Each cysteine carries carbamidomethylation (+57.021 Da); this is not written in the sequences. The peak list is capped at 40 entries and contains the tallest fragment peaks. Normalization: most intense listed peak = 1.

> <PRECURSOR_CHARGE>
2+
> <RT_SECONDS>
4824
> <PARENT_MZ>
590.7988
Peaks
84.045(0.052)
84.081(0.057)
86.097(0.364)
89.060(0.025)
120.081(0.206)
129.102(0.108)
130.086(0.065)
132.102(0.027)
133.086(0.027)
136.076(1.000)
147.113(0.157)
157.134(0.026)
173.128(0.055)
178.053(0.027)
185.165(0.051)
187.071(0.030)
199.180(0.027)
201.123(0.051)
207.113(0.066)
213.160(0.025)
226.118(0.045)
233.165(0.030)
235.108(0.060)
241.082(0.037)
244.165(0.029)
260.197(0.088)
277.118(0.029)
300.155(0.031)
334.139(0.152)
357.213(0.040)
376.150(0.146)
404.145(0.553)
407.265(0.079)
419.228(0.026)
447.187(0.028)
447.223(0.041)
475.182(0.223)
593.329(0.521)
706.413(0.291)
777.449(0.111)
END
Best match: [-17.0265]-QEYALGEFLK (almost certain, 99%)
Error: +1.6 ppm; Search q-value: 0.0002; Measured neutral mass: 1179.583 Da; Residues whose order the peaks leave open: Q1-E2, G6-E7
Ions assigned: 147.113 y1; 260.197 y2; 407.265 y3; 593.329 y5; 706.413 y6; 777.449 y7; 241.082 b2; 404.145 b3; 475.182 b4; 129.102 y1-H2O; 130.086 y1-NH3; 84.045 a1; 376.150 a3; 447.187 a4; 187.071 internal GE; 207.113 internal YA-CO; 235.108 internal YA; 277.118 internal EF; 300.155 internal LGE; 334.139 internal GEF; 447.223 internal LGEF; 84.081 imm. K-NH3; 86.097 imm. L/I; 120.081 imm. F; 136.076 imm. Y

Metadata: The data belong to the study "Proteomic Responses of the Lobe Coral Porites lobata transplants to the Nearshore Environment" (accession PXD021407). Biological source: Porites lobata. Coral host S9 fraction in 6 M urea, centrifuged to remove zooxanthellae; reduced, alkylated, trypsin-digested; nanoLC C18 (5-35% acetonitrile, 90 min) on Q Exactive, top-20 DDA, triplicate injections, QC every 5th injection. Recorded for this sample: material: coral fragment; extract: host S9 post-mitochondrial protein fraction, tryptic digest. Proteolysis was carried out with trypsin. These are HCD spectra acquired on Q Exactive.